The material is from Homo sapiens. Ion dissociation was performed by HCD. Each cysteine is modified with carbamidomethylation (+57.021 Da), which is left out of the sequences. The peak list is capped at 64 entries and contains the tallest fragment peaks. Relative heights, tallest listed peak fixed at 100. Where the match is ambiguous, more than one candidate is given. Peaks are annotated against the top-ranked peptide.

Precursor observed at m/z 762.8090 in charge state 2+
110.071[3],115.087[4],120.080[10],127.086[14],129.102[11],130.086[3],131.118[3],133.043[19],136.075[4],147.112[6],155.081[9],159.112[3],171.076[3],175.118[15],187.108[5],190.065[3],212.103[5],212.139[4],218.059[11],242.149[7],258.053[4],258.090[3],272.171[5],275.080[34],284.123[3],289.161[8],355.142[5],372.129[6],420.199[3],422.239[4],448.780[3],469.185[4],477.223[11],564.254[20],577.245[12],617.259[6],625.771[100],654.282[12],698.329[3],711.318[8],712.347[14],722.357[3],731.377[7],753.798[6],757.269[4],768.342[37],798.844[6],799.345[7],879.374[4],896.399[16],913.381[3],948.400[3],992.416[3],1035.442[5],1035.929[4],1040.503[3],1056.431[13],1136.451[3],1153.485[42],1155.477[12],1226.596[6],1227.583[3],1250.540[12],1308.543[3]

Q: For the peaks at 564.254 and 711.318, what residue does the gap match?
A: The gap equals 147.064 and corresponds to phenylalanine (F), which has a residue mass of 147.068.

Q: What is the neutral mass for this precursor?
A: 1523.603 Da, i.e. (m/z − 1.00728) × 2.

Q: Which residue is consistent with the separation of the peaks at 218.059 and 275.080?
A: A residue mass of 57.021, that of glycine (G), matches the observed gap of 57.021.

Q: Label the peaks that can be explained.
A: {"y1 +R": 175.118, "y2 +N": 289.161, "y3 +M": 420.199, "y4 +G": 477.223, "y5 +S": 564.254, "y6 +F": 711.318, "y7 +G": 768.342, "y8 +Q": 896.399, "y9 +C": 1056.431, "y10 +P": 1153.485, "y10^2+": 577.245, "y11 +P": 1250.540, "y11^2+": 625.771, "y12^2+ +G": 654.282, "b2 +CG": 218.059, "b3 +G": 275.080, "b4 +P": 372.129, "b5 +P": 469.185, "b7 +CQ": 757.269, "y8-17": 879.374, "y10-17": 1136.451, "y11-17^2+": 617.259, "a1": 133.043, "a2": 190.065, "prec-18^2+": 753.798, "internal GP-28": 127.086, "internal GP": 155.081, "internal GGP": 212.103, "internal PC": 258.090, "internal PPC": 355.142, "imm(F)": 120.080}

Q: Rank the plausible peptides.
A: {"CGGPPCQGFSGMNR": "confident"}

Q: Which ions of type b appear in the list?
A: b2, b3, b4, b5 and b7.

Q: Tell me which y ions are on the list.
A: y1, y2, y3, y4, y5, y6, y7, y8, y9, y10, y11 and y12.

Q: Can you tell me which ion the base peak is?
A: The ion y11^2+ accounts for m/z 625.771: the last 11 residues (PPCQGFSGMNR), charge 2+.